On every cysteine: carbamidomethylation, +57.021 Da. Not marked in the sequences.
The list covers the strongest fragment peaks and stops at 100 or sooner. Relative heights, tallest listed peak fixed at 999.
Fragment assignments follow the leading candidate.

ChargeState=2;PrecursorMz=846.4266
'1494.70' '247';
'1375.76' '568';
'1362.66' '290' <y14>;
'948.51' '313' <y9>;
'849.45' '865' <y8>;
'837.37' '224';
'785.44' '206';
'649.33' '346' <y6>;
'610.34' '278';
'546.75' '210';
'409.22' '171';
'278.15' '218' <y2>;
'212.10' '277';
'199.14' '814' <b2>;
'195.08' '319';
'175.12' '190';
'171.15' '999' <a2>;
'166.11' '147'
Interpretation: VVMGGDGQVSLGNTVMK [strong]
Theoretical neutral mass: 1690.8382 Da | Share of listed intensity explained: 58% | Bonds covered: 6 of 16 | Taxon: Pseudomonas aeruginosa | Residues the ladder does not order: G4-Q8, S10-L11, G12-V15, M16-K17

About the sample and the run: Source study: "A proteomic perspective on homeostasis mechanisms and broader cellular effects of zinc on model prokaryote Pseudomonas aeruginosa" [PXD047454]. The sample material stems from Pseudomonas aeruginosa PAO1. Conditions of this sample: material: cells; medium: M9 minimal medium; time: 16 h (mid-log phase). Peptides were produced with trypsin as the protease. Data acquired on Q Exactive.